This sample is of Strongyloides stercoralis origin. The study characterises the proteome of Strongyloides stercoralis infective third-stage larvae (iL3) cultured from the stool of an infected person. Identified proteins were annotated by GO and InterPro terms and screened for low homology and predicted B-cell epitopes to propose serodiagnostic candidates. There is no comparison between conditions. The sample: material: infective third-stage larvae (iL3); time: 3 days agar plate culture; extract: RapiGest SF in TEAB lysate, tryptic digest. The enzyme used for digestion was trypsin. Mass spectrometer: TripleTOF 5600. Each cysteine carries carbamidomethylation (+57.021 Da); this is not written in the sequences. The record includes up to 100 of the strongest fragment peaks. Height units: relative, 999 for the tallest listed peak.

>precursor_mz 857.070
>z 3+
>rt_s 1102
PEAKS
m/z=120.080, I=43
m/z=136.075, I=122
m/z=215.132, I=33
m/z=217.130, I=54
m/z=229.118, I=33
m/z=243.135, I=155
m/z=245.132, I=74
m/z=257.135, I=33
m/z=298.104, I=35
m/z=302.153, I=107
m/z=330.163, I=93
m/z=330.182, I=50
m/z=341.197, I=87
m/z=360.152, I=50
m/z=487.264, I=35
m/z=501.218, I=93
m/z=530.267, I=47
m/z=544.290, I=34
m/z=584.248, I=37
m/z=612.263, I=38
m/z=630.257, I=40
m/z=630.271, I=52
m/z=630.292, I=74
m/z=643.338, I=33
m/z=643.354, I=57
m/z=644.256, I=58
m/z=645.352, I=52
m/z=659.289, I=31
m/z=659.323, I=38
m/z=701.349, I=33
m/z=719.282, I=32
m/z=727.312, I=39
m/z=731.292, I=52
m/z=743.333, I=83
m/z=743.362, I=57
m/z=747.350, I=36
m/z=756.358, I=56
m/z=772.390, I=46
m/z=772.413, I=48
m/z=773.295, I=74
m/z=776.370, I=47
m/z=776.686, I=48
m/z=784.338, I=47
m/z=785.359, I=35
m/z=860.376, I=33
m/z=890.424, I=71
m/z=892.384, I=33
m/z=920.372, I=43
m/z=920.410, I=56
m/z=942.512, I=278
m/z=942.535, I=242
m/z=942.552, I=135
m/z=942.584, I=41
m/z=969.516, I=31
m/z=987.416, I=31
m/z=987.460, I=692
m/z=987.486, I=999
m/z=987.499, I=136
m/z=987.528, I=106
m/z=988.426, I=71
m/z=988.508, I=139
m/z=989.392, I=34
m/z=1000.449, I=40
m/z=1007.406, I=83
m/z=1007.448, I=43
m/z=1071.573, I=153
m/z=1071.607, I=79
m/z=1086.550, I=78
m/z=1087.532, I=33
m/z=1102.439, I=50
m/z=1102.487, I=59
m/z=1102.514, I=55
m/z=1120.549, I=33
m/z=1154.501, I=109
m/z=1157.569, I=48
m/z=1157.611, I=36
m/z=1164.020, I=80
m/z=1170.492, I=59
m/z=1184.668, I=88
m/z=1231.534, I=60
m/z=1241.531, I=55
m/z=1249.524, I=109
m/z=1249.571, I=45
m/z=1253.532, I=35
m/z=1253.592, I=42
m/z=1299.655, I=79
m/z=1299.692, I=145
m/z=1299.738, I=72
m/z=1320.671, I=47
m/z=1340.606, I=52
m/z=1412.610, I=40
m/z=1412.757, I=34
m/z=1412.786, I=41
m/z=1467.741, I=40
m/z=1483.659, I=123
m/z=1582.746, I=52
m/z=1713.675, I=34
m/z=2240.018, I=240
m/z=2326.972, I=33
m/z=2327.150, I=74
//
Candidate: LESPGSCLEEFYAVPFIECHGK
Reliability: 99%
Competing matches: none close
Mods: only the fixed ones | Chemical formula: C115H169N27O36S2 | Theoretical neutral mass: 2568.1665 Da | Matched intensity: 30% | Precursor neutral mass: 2568.188 Da
Identified fragments:
imm(F)	120.080
imm(Y)	136.075
b2	243.135
b3	330.163
y3	341.197
y4	501.218
y5-18	612.263
y5	630.271
b7	731.292
y6	743.362
y19^3	747.350
y7	890.424
y8	987.460
y9	1086.550
b10	1102.487
y10	1157.569
y20^2	1164.020
b11-18	1231.534
b11	1249.524
b12	1412.610
b13	1483.659
y19	2240.018